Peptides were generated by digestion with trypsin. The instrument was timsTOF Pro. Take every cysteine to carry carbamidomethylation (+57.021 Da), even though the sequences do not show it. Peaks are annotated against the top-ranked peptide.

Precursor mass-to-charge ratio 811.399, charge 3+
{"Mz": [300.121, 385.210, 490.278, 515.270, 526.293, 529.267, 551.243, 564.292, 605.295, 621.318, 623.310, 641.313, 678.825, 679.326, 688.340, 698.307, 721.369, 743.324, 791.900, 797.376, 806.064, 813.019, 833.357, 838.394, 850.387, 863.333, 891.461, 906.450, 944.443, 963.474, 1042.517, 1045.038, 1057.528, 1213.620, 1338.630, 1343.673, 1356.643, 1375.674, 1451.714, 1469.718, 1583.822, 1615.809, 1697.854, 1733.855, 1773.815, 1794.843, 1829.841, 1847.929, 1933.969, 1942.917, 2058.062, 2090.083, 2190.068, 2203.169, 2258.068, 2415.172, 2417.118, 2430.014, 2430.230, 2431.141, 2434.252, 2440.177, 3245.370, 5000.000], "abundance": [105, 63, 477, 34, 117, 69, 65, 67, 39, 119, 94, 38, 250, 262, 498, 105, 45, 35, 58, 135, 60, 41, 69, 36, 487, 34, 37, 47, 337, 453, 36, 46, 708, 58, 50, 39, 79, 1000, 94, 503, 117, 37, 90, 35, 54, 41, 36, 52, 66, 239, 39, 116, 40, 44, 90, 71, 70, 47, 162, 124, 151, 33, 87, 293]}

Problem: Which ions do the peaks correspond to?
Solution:
  490.278 y4
  621.318 y5 +M
  850.387 y7 +DN
  963.474 y8 +L
  1375.674 y12
  688.340 y12 2+
  551.243 b5
  698.307 b6 +F
  797.376 b7 +V
  944.443 b8 +F
  1057.528 b9 +I
  529.267 b9 2+
  1356.643 b12 +PSD
  678.825 b12 2+
  1469.718 b13 +I
  791.900 b14 2+ +L
  1697.854 b15 +D
  906.450 b16 2+ +N
  1942.917 b17 +M
  2258.068 b20 +PAF
  833.357 y7-NH3
  679.326 y12-H2O 2+
  1338.630 b12-H2O
  1451.714 b13-H2O
  1794.843 b16-NH3
  300.121 int(PSD)
  641.313 int(PSDILD)

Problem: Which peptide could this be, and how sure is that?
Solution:
#1 GPCVHFVFIPSDILDNMPAFR, confident